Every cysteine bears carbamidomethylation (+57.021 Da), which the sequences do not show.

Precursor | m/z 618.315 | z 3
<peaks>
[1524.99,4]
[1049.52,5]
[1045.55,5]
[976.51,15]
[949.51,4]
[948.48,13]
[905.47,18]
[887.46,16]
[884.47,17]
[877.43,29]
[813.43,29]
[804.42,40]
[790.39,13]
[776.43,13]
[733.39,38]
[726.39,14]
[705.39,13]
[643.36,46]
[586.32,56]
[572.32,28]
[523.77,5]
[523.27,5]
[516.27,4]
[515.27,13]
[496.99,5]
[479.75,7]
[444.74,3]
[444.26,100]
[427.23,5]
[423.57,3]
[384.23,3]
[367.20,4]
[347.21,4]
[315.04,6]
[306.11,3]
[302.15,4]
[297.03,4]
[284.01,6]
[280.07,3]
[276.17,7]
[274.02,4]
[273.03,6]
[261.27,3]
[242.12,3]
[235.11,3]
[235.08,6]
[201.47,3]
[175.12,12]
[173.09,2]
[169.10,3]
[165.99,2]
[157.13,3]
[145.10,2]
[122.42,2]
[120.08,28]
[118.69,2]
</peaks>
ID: RNLMAFATASM(+15.99)AQPATR (99%)
PTMs: oxidation on M11 | Molecular formula: C77H129N25O24S2 | Matched intensity: 86% | Protein's organism: Homo sapiens | Order taken from the database: R1-L3
Fragment annotation:
<peaks>
[1524.99,4] [n/a]
[1049.52,5] [y10+]
[1045.55,5] [n/a]
[976.51,15] [b9+]
[949.51,4] [n/a]
[948.48,13] [n/a]
[905.47,18] [b8+]
[887.46,16] [b8-H2O+]
[884.47,17] [y9-CH4SO+]
[877.43,29] [y8+]
[813.43,29] [y8-CH4SO+]
[804.42,40] [b7+]
[790.39,13] [y7+]
[776.43,13] [a7+]
[733.39,38] [b6+]
[726.39,14] [y7-CH4SO+]
[705.39,13] [a6+]
[643.36,46] [y6+]
[586.32,56] [b5+]
[572.32,28] [y5+]
[523.77,5] [b10-NH3++]
[523.27,5] [b10-H2O++]
[516.27,4] [n/a]
[515.27,13] [b4+]
[496.99,5] [n/a]
[479.75,7] [b9-H2O++]
[444.74,3] [n/a]
[444.26,100] [y4+]
[427.23,5] [y4-NH3+]
[423.57,3] [n/a]
[384.23,3] [b3+]
[367.20,4] [b6++]
[347.21,4] [y3+]
[315.04,6] [n/a]
[306.11,3] [internal-ASM(+15.99)]
[302.15,4] [n/a]
[297.03,4] [n/a]
[284.01,6] [n/a]
[280.07,3] [n/a]
[276.17,7] [y2+]
[274.02,4] [n/a]
[273.03,6] [n/a]
[261.27,3] [n/a]
[242.12,3] [n/a]
[235.11,3] [n/a]
[235.08,6] [internal-SM(+15.99)]
[201.47,3] [n/a]
[175.12,12] [y1+]
[173.09,2] [internal-AT]
[169.10,3] [internal-PA]
[165.99,2] [n/a]
[157.13,3] [n/a]
[145.10,2] [internal-AT-CO]
[122.42,2] [n/a]
[120.08,28] [imm F]
[118.69,2] [n/a]
</peaks>

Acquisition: Source organism: Homo sapiens. Fragmentation mode: HCD.